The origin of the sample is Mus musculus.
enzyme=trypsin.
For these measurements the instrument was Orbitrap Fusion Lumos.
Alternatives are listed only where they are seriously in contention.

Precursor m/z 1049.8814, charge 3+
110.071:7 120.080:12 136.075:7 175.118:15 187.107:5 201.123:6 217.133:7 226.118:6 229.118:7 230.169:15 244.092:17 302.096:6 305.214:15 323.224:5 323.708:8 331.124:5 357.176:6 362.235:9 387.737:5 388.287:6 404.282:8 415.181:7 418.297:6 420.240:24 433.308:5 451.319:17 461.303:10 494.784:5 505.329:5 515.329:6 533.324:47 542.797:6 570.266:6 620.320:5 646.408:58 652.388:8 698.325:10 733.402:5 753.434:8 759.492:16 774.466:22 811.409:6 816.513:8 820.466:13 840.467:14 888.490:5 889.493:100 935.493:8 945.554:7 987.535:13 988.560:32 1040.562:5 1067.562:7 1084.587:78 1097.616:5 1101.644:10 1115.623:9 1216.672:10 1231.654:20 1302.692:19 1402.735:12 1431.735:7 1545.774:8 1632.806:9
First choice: (tmtpro)-DILQDVLDADLSNEAFPFSTHQLVR - almost certain
Precursor mass error: +0.5 ppm; Bond coverage: 21 of 24; Taxon: Mus musculus; Observed mass: 3146.622 Da; Stretches of unproven order: A9-D10, Q22-V24
Labelled peaks: 110.07 (imm(H)), 120.08 (imm(F)), 175.12 (y1), 201.12 (internal LS), 229.12 (internal LD), 244.09 (internal QD), 302.10 (internal DAD), 305.21 (whole tag), 331.12 (internal SNE), 357.18 (internal LQD), 415.18 (internal LDAD), 420.24 (b1), 505.33 (a2), 515.33 (y4), 533.32 (b2), 542.80 (y9++), 570.27 (internal PFSTH), 646.41 (b3), 652.39 (y5), 698.33 (internal PFSTHQ), 753.43 (y6), 774.47 (b4), 840.47 (y7), 889.49 (b5), 987.54 (y8), 988.56 (b6), 1067.56 (y9-NH3), 1084.59 (y9), 1101.64 (b7), 1216.67 (b8), 1231.65 (y10), 1302.69 (y11), 1402.74 (b10), 1431.74 (y12), 1545.77 (y13), 1632.81 (y14)